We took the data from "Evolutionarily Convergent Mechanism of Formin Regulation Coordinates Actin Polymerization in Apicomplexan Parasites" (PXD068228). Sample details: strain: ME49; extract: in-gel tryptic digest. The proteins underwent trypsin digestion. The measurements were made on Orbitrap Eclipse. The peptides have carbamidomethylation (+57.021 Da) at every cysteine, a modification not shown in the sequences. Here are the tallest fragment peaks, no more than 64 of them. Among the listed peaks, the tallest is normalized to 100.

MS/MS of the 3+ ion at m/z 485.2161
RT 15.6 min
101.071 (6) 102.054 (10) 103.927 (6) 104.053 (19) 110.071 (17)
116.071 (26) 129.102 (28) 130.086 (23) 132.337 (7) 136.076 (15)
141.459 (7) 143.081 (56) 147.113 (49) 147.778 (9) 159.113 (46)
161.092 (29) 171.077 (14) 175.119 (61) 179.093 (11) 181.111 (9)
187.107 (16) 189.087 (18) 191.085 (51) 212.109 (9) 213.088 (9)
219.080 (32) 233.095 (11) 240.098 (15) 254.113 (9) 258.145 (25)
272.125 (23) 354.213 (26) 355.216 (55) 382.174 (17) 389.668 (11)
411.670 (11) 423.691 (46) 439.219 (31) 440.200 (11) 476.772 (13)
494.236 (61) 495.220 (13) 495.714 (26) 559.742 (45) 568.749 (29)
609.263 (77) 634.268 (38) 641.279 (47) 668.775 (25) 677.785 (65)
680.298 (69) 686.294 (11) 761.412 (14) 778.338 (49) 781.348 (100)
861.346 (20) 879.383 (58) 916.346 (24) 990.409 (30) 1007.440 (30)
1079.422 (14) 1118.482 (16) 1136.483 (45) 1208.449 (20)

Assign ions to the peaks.
677.785,y11++
879.383,y7
191.085,internal SM-CO
147.113,y1
778.338,y6
641.279,y5
159.113,a2
559.742,y9-H2O++
1136.483,y9
634.268,y10++
219.080,internal SM
439.219,y3
990.409,y8-NH3
1007.440,y8
568.749,y9++
129.102,y1-H2O
495.714,y8-NH3++
258.145,y2-H2O
668.775,y11-H2O++
130.086,y1-NH3
104.053,immonium M
110.071,immonium H
187.107,b2
1118.482,y9-H2O
136.076,immonium Y
495.220,y8-H2O++
389.668,y6++
440.200,y7++
102.054,immonium E
101.071,immonium Q

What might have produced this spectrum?
VSMEQTHSDYEK
Confidence in the match: confident
Also possible: none found

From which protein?
Heat shock protein HSP60 (HSP60, A0A125YNH2), residues 375 to 386.

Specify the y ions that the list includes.
y1, y3, y5, y6, y7, y8, y9, y10 and y11.

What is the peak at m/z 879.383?
m/z 879.383 is assigned as y7, that is, the last 7 residues (THSDYEK), charge 1+.